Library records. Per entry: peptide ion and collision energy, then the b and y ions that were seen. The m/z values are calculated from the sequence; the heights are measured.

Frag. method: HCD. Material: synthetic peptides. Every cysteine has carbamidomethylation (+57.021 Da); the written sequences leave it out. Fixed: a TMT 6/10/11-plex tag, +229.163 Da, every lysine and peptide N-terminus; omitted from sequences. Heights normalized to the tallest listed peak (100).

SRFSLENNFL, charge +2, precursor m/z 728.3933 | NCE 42
132.102,10 "y1"|279.170,22 "y2"|317.202,7 "b1"|410.748,12 "b5++"|473.303,16 "b2"
475.269,79 "b6++"|532.290,100 "b7++"|589.312,70 "b8++"|620.372,5 "b3"|662.846,5 "b9++"
707.404,9 "b4"|820.488,9 "b5"|949.530,34 "b6"|1063.573,26 "b7"|1177.616,23 "b8"

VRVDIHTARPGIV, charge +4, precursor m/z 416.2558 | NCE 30
118.086,23 "y1"|231.170,4 "y2"|243.174,5 "b2++"|317.198,6 "b6+++"|329.239,4 "b1"
350.221,100 "b4++"|385.245,3 "y4"|406.763,11 "b5++"|426.593,14 "b9+++"|475.293,12 "b6++"
477.951,35 "b11+++"|515.646,3 "b12+++"|541.346,5 "y5"|561.335,4 "b8++"|612.383,10 "y6"
699.435,3 "b4"|713.430,12 "y7"|716.423,5 "b11++"

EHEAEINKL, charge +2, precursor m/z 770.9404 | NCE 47
348.679,2 "b4++"|359.213,100 "b1"|489.360,17 "y2"|496.272,48 "b2"|603.403,23 "y3"
625.314,58 "b3"|696.351,32 "b4"|716.487,11 "y4"|825.394,39 "b5"|845.529,5 "y5"
916.567,7 "y6"|938.478,5 "b6"|1045.609,4 "y7"|1052.521,6 "b7"

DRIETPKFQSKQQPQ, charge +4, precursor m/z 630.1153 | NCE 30
147.076,18 "y1"|244.129,100 "y2"|251.153,5 "b2++"|345.197,5 "b1"|372.216,10 "b4++"
422.740,4 "b5++"|433.599,1 "b7+++"|482.622,2 "b8+++"|525.308,6 "b9+++"|526.312,2 "y9+++"
554.319,3 "b10+++"|673.405,8 "b11+++"|716.091,16 "b12+++"|725.088,2 "y14+++"|743.425,1 "b4"
758.777,58 "b13+++"|787.459,14 "b9++"|837.491,2 "y10++"|888.014,2 "y11++"